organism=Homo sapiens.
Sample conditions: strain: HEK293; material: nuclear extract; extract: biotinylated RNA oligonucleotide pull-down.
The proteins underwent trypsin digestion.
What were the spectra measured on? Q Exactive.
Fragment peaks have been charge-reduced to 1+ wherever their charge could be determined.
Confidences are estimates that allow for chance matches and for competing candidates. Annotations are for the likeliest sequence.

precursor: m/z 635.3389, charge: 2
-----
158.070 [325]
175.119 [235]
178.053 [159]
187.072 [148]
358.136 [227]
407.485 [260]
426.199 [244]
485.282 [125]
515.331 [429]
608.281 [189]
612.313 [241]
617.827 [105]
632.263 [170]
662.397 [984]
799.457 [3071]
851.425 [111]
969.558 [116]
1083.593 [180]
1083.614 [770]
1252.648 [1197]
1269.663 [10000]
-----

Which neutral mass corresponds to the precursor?
Evaluating 2 × (m/z − 1.00728) gives 1268.663 Da.

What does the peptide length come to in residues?
The peptide is 11 residues long.

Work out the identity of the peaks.
175.119 (y(1) +R) | 515.331 (y(4) +LLN) | 662.397 (y(5) +F) | 799.457 (y(6) +H) | 969.558 (y(8) +GI) | 485.282 (y(8)^2+) | 1083.614 (y(9) +N) | 187.072 (b(2) +GE) | 358.136 (b(4) +NG) | 608.281 (b(6) +IH) | 1269.663 (p)

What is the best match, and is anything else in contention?
GENGIHFLLNR, 0.99

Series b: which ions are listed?
b2, b4 and b6.

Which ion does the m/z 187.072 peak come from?
The signal at m/z 187.072 corresponds to b(2), namely the first 2 residues (GE), charge 1+.

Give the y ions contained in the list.
y1, y4, y5, y6, y8 and y9.